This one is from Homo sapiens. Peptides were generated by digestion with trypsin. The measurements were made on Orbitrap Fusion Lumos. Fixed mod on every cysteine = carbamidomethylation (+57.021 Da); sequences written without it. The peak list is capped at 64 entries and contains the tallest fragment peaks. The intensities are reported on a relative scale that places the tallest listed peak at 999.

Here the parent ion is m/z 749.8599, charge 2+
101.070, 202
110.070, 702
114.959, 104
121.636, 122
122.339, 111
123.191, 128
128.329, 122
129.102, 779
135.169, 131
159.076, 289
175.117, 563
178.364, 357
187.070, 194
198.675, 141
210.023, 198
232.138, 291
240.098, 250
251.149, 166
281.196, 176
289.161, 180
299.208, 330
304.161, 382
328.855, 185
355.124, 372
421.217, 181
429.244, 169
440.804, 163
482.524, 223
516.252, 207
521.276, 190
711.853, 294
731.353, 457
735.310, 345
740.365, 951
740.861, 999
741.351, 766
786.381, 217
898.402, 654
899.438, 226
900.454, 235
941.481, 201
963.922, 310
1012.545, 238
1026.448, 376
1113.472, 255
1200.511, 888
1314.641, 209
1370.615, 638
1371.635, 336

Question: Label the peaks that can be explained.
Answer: y(1) (175.117), y(2) (304.161), y(8) (1026.448), y(9) (1113.472), y(10) (1200.511), y(12) (1370.615), b(3) (299.208), b(3)-H2O (281.196), prec-H2O²⁺ (740.861), prec-NH3²⁺ (741.351), immonium Q (101.070)

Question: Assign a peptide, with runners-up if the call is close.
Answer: KGISSQYSNTEER
Confidence: almost certain, 99%

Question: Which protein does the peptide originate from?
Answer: Semenogelin-1 (SEMG1, P04279), residues 153 to 165.

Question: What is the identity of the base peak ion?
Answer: It is prec-H2O²⁺ at m/z 740.861: the whole peptide after loss of water.

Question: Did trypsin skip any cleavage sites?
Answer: 1, C-terminal to K1.

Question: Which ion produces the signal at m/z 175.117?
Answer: The peak at m/z 175.117 belongs to y(1), i.e. the last residue (R), charge 1+.